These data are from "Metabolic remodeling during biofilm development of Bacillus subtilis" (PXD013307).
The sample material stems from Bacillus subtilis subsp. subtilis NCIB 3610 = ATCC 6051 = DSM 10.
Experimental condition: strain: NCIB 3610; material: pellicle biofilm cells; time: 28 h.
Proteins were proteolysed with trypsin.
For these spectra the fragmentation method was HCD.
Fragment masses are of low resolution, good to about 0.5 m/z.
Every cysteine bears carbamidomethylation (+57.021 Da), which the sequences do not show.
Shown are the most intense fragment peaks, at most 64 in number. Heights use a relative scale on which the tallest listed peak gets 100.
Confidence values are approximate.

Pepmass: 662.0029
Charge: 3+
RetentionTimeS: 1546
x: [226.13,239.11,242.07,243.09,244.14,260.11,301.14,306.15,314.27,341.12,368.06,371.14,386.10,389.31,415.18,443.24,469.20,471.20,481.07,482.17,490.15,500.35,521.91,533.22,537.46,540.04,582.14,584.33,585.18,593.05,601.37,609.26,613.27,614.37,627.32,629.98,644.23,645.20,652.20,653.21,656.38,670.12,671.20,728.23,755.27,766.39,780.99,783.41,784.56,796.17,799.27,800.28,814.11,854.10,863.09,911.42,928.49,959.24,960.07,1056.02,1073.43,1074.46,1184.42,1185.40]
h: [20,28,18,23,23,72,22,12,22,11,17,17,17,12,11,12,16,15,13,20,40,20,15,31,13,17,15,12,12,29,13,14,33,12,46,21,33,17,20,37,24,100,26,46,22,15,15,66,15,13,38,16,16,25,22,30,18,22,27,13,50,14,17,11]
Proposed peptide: KANEGLGLQNCATHTEIK 0.99
Modified residues: only the fixed ones
Chemical formula: C82H138N26O29S
Bond coverage: 11 of 17
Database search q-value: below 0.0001
Protein: Alanine--anticapsin ligase (bacD, P39641)
Measured neutral mass: 1982.987 Da
Stretches of unproven order: A2-E4, G5-L6, G7-L8, N10-C11, I17-K18
Fragment matches:
242.07 y2-H2O
243.09 y2-NH3
260.11 y2
314.27 y5 2+ or b3
371.14 y3-H2O
389.31 y3
415.18 a4
443.24 b4
482.17 b5-H2O
490.15 y4
537.46 y9 2+
584.33 b11-H2O 2+
601.37 y10 2+
609.26 y5-H2O
613.27 b6
614.37 b6 M+1
627.32 y5
653.21 b7-NH3
728.23 y6
783.41 b8
784.56 b8 M+1
799.27 y7
800.28 y7 M+1
863.09 b16 2+
911.42 b9
928.49 y17 2+
1073.43 y9
1074.46 y9 M+1
1184.42 y10-NH3
1185.40 y10-NH3 M+1